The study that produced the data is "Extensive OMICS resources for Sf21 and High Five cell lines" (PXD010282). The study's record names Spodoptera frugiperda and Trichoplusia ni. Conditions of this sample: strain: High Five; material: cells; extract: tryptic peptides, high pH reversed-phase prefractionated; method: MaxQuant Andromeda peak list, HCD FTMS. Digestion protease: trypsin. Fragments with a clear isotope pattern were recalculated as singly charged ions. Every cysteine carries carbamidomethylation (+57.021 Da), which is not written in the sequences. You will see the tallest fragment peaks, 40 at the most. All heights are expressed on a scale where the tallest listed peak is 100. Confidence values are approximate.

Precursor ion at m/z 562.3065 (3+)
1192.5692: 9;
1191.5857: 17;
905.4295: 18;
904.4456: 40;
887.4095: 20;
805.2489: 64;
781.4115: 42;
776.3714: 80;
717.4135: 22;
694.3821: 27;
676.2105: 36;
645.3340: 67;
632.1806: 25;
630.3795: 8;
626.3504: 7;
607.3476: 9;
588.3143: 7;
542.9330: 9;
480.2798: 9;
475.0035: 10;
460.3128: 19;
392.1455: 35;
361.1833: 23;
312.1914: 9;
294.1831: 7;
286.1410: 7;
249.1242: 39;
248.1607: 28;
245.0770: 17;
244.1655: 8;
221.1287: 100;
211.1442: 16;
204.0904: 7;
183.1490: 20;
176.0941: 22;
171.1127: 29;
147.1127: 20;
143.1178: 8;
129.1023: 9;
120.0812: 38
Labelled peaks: 361.1833 (y3 +GER), 588.3143 (y5 +NL), 645.3340 (y6 +G), 776.3714 (y7 +M), 904.4456 (y8 +Q), 1191.5857 (y11 +TSV), 171.1127 (b2 +VA), 286.1410 (y5-NH3²⁺), 887.4095 (y8-NH3), 143.1178 (a2), 294.1831 (int. PLT-H2O), 312.1914 (int. PLT), 626.3504 (int. PLTSVQ)
Proposed peptide: VAIPLTSVQMGNLGER
Confidence: 0.90
Modifications: none
Elemental formula: C72H125N21O23S
Bonds covered: 7 of 15
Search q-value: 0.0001
Source protein: Vacuolar protein sorting-associated protein 16 homolog (LOC113505783, A0A7E5WW71)
Position in protein: 427-442
Taxon: Trichoplusia ni
Precursor neutral mass: 1683.898 Da
Order taken from the database: V1-A2, I3-L5, T6-V8, N12-L13, G14-R16